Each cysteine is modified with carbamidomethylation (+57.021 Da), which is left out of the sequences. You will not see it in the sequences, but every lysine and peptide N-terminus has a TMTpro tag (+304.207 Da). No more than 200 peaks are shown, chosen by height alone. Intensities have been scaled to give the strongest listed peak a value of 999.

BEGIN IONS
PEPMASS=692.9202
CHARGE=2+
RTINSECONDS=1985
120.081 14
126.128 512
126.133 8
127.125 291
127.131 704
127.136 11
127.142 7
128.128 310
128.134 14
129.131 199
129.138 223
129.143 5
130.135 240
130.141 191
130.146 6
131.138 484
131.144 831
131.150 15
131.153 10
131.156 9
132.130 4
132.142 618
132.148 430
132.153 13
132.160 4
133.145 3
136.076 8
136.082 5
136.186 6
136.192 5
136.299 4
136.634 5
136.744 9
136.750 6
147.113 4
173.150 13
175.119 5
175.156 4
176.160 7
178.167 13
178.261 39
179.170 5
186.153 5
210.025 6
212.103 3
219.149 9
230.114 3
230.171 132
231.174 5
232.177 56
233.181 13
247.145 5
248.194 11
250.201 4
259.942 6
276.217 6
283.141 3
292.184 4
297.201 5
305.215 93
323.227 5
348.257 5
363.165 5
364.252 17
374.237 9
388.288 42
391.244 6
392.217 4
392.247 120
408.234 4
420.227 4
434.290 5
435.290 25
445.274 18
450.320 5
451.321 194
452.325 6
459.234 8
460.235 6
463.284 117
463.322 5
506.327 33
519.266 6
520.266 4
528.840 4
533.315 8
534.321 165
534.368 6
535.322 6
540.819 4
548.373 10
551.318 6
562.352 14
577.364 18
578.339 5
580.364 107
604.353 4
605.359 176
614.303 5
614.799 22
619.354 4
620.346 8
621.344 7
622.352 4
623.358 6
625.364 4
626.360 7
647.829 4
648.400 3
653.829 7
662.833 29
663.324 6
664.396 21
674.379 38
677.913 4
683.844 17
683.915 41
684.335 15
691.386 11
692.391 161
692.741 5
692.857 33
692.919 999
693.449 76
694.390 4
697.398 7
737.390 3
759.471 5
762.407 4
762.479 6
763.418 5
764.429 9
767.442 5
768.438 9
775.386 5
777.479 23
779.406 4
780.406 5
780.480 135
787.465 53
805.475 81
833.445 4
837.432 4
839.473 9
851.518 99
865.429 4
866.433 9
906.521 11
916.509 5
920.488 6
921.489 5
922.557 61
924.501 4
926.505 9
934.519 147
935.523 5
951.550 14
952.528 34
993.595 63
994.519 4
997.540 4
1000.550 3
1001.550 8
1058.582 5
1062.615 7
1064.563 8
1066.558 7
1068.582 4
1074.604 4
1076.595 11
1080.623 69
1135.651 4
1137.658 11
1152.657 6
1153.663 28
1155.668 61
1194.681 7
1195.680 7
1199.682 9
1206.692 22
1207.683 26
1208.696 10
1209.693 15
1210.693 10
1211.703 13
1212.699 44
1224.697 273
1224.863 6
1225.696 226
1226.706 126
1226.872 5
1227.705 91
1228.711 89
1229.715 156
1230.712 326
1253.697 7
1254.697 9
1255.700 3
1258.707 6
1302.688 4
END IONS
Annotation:
451.321,y(1)
580.364,y(2)
780.480,y(4)
851.518,y(5)
922.557,y(6)
993.595,y(7)
392.247,b(1)
463.284,b(2)
534.321,b(3)
605.359,b(4)
805.475,b(6)
934.519,b(7)
434.290,y(1)-NH3
562.352,y(2)-H2O
445.274,b(2)-H2O
674.379,b(5)-H2O
787.465,b(6)-H2O
916.509,b(7)-H2O
364.252,a(1)
435.290,a(2)
506.327,a(3)
577.364,a(4)
777.479,a(6)
906.521,a(7)
683.915,precursor-H2O²⁺
692.919,precursor²⁺
212.103,internal AAS-H2O
230.114,internal AAS
305.215,tag ion
126.128,reporter ion
126.133,reporter ion
127.125,reporter ion
127.131,reporter ion
127.136,reporter ion
128.128,reporter ion
128.134,reporter ion
129.131,reporter ion
129.138,reporter ion
129.143,reporter ion
130.135,reporter ion
130.141,reporter ion
130.146,reporter ion
131.138,reporter ion
131.144,reporter ion
131.150,reporter ion
132.142,reporter ion
132.148,reporter ion
132.153,reporter ion
133.145,reporter ion
452.325,y(1) iso1
535.322,b(3) iso1
935.523,b(7) iso1
Proposed peptide: SAAASLEK 99%
Mods: only the fixed ones; Error: +2.9 ppm; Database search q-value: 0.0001; From protein: Titin (Ttn, A2ASS6); Taxon: Mus musculus; Precursor neutral mass: 1383.826 Da; Order taken from the database: S5-L6

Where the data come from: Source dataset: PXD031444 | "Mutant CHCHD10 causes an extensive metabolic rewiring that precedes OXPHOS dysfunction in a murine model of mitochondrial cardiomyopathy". The sample under study is from Mus musculus. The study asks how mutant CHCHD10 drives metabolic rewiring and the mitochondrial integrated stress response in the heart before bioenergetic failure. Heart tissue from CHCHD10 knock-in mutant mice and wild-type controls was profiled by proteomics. Sample conditions: material: heart. Proteolytic enzyme: trypsin. Instrument and fragmentation method: Orbitrap Fusion Lumos, HCD.